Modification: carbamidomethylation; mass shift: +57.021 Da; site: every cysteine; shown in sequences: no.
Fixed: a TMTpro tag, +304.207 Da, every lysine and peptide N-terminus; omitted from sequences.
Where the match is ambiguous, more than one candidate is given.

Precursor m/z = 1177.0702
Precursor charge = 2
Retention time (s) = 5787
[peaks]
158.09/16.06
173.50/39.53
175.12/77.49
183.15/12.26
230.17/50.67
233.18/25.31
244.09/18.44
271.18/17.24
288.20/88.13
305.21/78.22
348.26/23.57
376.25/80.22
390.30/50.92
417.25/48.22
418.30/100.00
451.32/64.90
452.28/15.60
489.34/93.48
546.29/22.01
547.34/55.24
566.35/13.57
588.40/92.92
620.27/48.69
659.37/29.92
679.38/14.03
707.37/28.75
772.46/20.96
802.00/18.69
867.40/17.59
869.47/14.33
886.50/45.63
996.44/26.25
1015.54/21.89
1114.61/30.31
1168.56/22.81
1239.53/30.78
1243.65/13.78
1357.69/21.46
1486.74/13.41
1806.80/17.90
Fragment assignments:
  175.12 y1
  288.20 y2
  417.25 y3
  546.29 y4
  659.37 y5
  772.46 y6
  886.50 y7
  1015.54 y8
  1114.61 y9
  1243.65 y10
  1357.69 y11
  1486.74 y12
  1806.80 y14
  418.30 b1
  547.34 b2
  707.37 b3
  867.40 b4
  996.44 b5
  1239.53 b7
  158.09 y1-NH3
  271.18 y2-NH3
  869.47 y7-NH3
  390.30 a1
  679.38 a3
  1168.56 prec-NH3++
  244.09 EN internal
  305.21 whole tag
Best hit: LECCENEVENIIEEIR
Estimated confidence: 0.99
Alternative assignments: nothing close
Modified residues: only the fixed ones | Formula: C91[13C]7H162N24[15N]2O36S2 | Calculated mass: 2352.1262 Da | Mass error: -0.2 ppm | Backbone bonds with an ion: 15 of 15 | Protein: Negative regulator of ubiquitin-like proteins 1 (Nub1, A0ABK0LZ87) | Protein positions: 57-72 | Species: Rattus norvegicus | Precursor neutral mass: 2352.126 Da

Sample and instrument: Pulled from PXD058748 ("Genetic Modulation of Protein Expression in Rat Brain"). Species: Rattus norvegicus. Experimental condition: material: whole brain. For digestion, trypsin was used. Recorded with HCD fragmentation (instrument: Orbitrap Fusion).